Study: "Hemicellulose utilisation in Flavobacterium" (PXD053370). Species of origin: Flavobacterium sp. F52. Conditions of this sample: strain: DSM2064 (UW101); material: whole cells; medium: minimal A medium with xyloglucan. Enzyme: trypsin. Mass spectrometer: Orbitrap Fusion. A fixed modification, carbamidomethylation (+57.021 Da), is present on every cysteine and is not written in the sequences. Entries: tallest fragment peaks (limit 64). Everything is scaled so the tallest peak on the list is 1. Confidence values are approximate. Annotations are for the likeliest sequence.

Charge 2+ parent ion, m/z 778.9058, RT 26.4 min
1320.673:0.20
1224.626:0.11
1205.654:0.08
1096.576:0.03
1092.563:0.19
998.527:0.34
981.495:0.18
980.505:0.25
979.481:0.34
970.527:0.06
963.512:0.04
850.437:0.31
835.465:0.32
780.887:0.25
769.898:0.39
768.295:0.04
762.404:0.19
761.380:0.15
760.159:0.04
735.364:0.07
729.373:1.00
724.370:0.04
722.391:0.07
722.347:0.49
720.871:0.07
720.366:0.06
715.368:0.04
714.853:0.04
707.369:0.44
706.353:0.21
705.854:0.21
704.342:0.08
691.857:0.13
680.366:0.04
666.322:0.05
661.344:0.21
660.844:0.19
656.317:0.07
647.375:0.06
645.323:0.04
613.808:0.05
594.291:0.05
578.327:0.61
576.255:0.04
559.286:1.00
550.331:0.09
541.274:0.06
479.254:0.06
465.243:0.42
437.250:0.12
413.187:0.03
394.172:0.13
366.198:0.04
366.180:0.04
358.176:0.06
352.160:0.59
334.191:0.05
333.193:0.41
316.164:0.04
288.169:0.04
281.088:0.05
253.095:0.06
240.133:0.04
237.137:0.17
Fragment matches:
b2	237.137
y2-NH3	316.164
y2	333.193
b3	352.160
a4	437.250
b4	465.243
y4-H2O	541.274
a5	550.331
y4	559.286
b5	578.327
y10^2	660.844
y10^2 13C	661.344
y5-H2O	704.342
b11^2	705.854
b11^2 13C	706.353
b6	707.369
y11-H2O^2	720.366
y11-H2O^2 13C	720.871
y5	722.347
y11^2	729.373
prec-H2O^2	769.898
b7	835.465
y6	850.437
a8	970.527
y7	979.481
b8-H2O	980.505
b8-NH3	981.495
b8	998.527
y8	1092.563
y9	1205.654
b10	1224.626
y10	1320.673
Top candidate: VHDLLEKYPEWK (confidence 99%)
Formula: C74H109N17O20
Calculated mass: 1555.8035 Da
Precursor error: -4.1 ppm
Explained intensity: 81%
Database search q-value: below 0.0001
Observed mass: 1555.797 Da